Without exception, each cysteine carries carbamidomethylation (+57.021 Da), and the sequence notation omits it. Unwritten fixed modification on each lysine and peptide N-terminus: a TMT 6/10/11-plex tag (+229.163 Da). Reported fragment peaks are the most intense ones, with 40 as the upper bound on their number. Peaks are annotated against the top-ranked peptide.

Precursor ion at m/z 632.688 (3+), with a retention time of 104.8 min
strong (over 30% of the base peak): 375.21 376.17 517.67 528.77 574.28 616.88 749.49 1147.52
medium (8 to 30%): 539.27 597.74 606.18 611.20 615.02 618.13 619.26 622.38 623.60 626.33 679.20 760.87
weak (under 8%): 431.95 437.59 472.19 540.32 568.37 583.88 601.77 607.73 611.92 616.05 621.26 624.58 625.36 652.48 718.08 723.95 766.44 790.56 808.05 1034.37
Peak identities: 749.49 y4, 574.28 b8++, 375.21 y4++, 517.67 b7++, 1147.52 b8, 376.17 y1, 760.87 b11++, 539.27 y2, 679.20 b10++, 568.37 y7++, 1034.37 b7, 437.59 b6++, 790.56 y11++, 431.95 y5++, 652.48 y3, 540.32 y2 iso1
Putative peptide: SMNQAICIPLYK
Confidence: secure
Mods: only the fixed ones; Formula: C79[13C]8H144N18[15N]2O22S2; Share of listed intensity explained: 58%; Cleavages seen: 8 of 11; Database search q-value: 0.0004; Protein: Anaphase-promoting complex subunit 4 (Anapc4, Q91W96)

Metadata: The sample was sourced from Mus musculus. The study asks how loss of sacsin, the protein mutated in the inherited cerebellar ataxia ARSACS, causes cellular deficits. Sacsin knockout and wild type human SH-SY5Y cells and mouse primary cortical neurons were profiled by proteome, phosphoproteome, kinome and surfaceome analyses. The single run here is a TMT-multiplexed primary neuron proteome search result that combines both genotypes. Proteins were proteolysed with trypsin. The fragments were produced by CID. The fragment scans are low resolution (about ±0.5 m/z).